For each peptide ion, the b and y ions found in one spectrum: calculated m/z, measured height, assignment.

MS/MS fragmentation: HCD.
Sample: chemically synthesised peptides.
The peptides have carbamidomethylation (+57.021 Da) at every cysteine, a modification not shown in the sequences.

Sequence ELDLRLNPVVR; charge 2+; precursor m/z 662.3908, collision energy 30
175.119 13 y1
243.134 1 b2
274.187 1 y2
358.161 1 b3
427.272 2 y7++
427.740 1 b7++
470.309 4 y4
476.267 2 b8++
483.814 100 y8++
525.801 1 b9++
541.327 3 y9++
575.335 1 b10++
584.352 3 y5
597.870 11 y10++
627.346 2 b5
697.436 6 y6
740.430 1 b6
854.473 4 b7
1050.594 3 b9
1149.663 6 b10

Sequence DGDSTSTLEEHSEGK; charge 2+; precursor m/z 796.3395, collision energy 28
147.113 7 y1
173.056 16 b2
204.134 34 y2
288.083 48 b3
333.177 10 y3
375.115 24 b4
420.209 39 y4
464.722 1 y8++
476.162 13 b5
515.246 3 y9++
557.268 38 y5
558.762 13 y10++
563.194 4 b6
609.286 21 y11++
652.802 50 y12++
664.242 6 b7
686.310 46 y6
710.315 18 y13++
738.826 33 y14++
777.326 4 b8
815.353 67 y7
906.369 5 b9
928.437 59 y8
1029.485 60 y9
1035.411 4 b10
1116.517 100 y10
1172.470 11 b11
1217.564 38 y11
1259.502 7 b12
1304.596 16 y12
1388.545 12 b13
1445.566 5 b14

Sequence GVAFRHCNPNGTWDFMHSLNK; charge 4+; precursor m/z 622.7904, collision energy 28
147.113 32 y1
157.097 36 b2
228.134 19 b3
261.156 20 y2
299.669 18 y5++
365.189 18 y6++
414.700 14 b7++
438.723 27 y7++
461.272 33 y4
471.722 100 b8++
516.242 32 y13+++
520.248 24 b9++
577.270 28 b10++
598.331 61 y5
639.800 13 y10++
656.304 30 b12++
705.320 24 y17+++
705.641 15 b18+++
725.333 20 y12++
729.371 44 y6
749.344 15 b13++
773.859 64 y13++
778.021 57 y19+++
806.857 83 b14++
876.440 46 y7
880.392 30 b15++
942.436 30 b8
945.912 14 b16++
991.467 22 y8
1177.546 16 y9

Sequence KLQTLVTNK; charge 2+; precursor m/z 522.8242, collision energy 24
147.113 21 y1
242.186 29 b2
261.156 20 y2
362.203 36 y3
370.245 18 b3
458.777 8 y8++
461.272 17 y4
471.293 4 b4
574.356 10 y5
584.377 16 b5
675.404 42 y6
683.445 38 b6
784.493 22 b7
803.462 84 y7
898.536 22 b8
916.546 100 y8

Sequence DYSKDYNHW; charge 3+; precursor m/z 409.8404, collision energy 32
205.097 84 y1
342.156 64 y2
431.696 29 y6++
456.199 22 y3
475.212 42 y7++
619.262 26 y4
734.289 100 y5
862.384 9 y6

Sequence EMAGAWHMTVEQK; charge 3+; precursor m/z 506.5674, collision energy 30
147.113 35 y1
261.090 3 b2
275.171 21 y2
404.214 9 y3
436.718 40 y7++
503.282 4 y4
529.758 39 y8++
565.277 28 y9++
593.787 100 y10++
604.330 24 y5
629.306 91 y11++
694.826 8 y12++
735.371 46 y6
872.429 32 y7

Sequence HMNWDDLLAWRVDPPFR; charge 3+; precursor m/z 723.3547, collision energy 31
175.119 6 y1
269.107 21 b2
383.150 2 b3
516.293 100 y4
684.256 2 b5
685.391 3 y11++
730.388 1 y6
742.904 2 y12++
799.283 2 b6
800.418 2 y13++
826.886 31 b13++
893.457 4 y14++
912.367 1 b7
950.479 15 y15++
1015.999 7 y16++

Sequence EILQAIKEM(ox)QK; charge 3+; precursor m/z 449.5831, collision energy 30
147.113 16 y1
243.134 3 b2
275.171 7 y2
340.176 35 y5++
396.718 30 y6++
422.207 13 y3
432.236 100 y7++
496.266 69 y8++
551.249 34 y4
552.808 95 y9++
679.344 51 y5
792.428 23 y6
863.466 42 y7